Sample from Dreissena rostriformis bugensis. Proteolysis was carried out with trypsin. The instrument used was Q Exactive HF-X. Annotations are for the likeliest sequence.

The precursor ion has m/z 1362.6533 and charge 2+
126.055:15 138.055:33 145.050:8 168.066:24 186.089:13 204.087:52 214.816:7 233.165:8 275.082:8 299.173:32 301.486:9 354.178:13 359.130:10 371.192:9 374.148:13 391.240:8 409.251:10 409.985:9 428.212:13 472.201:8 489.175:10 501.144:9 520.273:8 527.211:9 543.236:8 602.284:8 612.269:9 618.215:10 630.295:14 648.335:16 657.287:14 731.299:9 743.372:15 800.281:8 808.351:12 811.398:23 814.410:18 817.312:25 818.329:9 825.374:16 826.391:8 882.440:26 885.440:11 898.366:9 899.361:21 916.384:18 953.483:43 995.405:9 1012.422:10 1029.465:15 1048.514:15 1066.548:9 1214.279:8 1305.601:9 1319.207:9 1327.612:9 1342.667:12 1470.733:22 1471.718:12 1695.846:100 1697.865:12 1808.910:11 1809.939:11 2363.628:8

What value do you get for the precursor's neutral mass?
Applying (m/z − 1.00728) × 2 yields 2723.292 Da.

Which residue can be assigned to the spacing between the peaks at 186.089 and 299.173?
The residue matching the gap of 113.084 is leucine or isoleucine (L/I), residue mass 113.084.

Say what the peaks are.
391.240 → y3 +LMK
520.273 → y4 +E
648.335 → y5 +Q
811.398 → y6 +Y
882.440 → y7 +A
953.483 → y8 +A
1066.548 → y9 +I
1342.667 → y11 +FE
1470.733 → y13 +GA
1695.846 → y16 +PGA
1808.910 → y17 +L
186.089 → b2 +NA
299.173 → b3 +I
428.212 → b4 +E
543.236 → b5 +D
657.287 → b6 +N
817.312 → b7 +C[Carbamidomethyl]
916.384 → b8 +V
1029.465 → b9 +L
800.281 → b7-NH3
898.366 → b8-H2O
899.361 → b8-NH3
1012.422 → b9-NH3
275.082 → internal NC[Carbamidomethyl]
354.178 → internal PGAGA
371.192 → internal QEL
374.148 → internal NC[Carbamidomethyl]V
472.201 → internal IEDN
489.175 → internal DNC[Carbamidomethyl]V

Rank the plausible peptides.
1. NAIEDNC[Carbamidomethyl]VLPGAGAFEIAAYQELMK [secure]

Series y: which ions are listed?
y3, y4, y5, y6, y7, y8, y9, y11, y13, y16 and y17.